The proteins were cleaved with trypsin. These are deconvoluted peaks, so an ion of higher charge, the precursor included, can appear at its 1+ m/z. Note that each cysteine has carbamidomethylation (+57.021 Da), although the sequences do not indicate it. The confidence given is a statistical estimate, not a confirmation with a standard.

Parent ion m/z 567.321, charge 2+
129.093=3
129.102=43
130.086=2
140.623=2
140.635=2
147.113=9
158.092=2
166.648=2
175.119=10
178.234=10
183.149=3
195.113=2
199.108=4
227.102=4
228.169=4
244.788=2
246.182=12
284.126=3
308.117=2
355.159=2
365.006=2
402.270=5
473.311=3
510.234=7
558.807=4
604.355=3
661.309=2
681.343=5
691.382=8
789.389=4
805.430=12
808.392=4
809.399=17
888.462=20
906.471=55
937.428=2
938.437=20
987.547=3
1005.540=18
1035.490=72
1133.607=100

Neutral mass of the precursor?
Applying (m/z − 1.00728) × 2 yields 1132.627 Da.

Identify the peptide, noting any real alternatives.
KVTNSMAGVVK
Probability correct: 0.99
Other possibilities: none found

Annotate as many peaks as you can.
906.471: y9
129.102: y1-H2O
888.462: b9
1005.540: y10
805.430: y8
246.182: y2
147.113: y1
691.382: y7
402.270: y4
558.807: p-NH3++
228.169: b2
789.389: b8
987.547: b10
604.355: y6
473.311: y5
130.086: y1-NH3

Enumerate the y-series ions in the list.
y1, y2, y4, y5, y6, y7, y8, y9 and y10.

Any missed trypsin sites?
The sequence shows 1: after K1.